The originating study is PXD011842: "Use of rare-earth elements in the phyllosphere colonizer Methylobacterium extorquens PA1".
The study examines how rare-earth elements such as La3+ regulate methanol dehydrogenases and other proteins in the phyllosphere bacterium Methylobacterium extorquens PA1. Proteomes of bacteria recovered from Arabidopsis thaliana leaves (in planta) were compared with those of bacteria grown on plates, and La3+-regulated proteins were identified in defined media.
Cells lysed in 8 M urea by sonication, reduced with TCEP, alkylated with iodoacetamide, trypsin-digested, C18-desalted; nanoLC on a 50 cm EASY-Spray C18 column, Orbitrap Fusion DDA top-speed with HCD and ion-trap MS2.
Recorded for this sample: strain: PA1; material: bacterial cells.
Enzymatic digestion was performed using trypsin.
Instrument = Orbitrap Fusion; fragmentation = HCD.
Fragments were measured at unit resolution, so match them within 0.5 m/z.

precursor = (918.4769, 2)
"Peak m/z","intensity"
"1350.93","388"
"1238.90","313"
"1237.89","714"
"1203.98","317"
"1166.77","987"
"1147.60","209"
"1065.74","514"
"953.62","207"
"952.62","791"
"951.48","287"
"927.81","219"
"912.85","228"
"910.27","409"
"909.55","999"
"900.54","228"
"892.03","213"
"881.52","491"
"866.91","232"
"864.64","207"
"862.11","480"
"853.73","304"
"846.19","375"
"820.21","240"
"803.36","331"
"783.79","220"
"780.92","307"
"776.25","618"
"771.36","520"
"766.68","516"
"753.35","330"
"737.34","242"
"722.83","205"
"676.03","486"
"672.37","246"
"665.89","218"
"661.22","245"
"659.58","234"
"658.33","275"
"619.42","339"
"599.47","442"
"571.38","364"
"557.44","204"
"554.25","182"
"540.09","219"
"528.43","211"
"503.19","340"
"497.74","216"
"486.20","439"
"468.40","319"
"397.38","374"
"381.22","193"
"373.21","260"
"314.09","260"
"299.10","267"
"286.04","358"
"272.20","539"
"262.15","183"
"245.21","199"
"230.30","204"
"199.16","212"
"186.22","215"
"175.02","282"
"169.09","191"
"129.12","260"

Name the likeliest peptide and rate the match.
LGDAELATLADKFTQSR - 99%

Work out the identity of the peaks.
909.55 prec-H2O++, 1166.77 y10+, 952.62 y8+, 1237.89 y11+, 776.25 y14++, 771.36 b8+, 766.68 y6+, 1065.74 y9+, 881.52 y7+, 676.03 y12++, 862.11 y16++, 599.47 b6+, 486.20 b5+, 1350.93 y12+, 286.04 b3+, 619.42 y11++, 468.40 b5-H2O+, 1238.90 y11+ isotope, 175.02 y1+, 373.21 y3-NH3+, 953.62 y8+ isotope, 864.64 y7-NH3+, 245.21 y2-NH3+, 262.15 y2+

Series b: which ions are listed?
b3, b5, b6 and b8.

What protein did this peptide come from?
Cyclic nucleotide-binding protein (BK022_21830, A0A1S1P1D7), residues 88 to 104; number of other genes with the same peptide: 1.

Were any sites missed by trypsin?
Missed cleavage count: 1; located after K12.

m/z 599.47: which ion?
m/z 599.47 represents b6+, namely the first 6 residues (LGDAEL), charge 1+.